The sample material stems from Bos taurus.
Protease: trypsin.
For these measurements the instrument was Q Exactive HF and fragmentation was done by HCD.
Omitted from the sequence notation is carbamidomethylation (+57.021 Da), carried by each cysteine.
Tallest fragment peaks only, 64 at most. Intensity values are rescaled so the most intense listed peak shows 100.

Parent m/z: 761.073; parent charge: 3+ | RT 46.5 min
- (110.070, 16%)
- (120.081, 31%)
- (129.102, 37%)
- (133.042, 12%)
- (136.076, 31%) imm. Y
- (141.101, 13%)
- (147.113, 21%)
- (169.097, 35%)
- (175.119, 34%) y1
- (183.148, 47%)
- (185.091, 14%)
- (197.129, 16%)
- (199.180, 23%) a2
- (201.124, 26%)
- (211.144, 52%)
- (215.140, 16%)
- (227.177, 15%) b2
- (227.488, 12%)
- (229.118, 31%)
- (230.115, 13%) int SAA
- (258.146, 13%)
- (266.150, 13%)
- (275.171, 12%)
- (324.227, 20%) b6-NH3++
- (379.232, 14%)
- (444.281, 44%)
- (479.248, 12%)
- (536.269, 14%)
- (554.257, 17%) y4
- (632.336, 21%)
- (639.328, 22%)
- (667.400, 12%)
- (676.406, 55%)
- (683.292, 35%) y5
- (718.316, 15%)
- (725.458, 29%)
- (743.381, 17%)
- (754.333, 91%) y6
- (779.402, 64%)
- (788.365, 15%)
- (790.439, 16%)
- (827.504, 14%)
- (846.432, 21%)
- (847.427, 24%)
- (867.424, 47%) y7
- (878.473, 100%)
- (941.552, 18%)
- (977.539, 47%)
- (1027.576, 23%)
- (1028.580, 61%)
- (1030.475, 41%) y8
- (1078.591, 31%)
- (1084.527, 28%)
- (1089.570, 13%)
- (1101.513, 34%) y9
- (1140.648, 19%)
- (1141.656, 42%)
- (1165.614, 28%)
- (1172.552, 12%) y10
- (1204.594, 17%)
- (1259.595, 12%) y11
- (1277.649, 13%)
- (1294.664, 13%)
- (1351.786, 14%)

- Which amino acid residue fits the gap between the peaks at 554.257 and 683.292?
  The difference is 129.035, which corresponds to glutamate (E), residue mass 129.043.

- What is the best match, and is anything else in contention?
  {"IIKPVLTQESAAYIAEEYSR": "confident"}
Likely also present: LDESTVVFNTLER, 2+, precursor 761.89. Ions: b2 229.118, y5 632.336, y6 779.402, y7 878.473, y8 977.539, y9 1078.591, y10 1165.614, y11 1294.664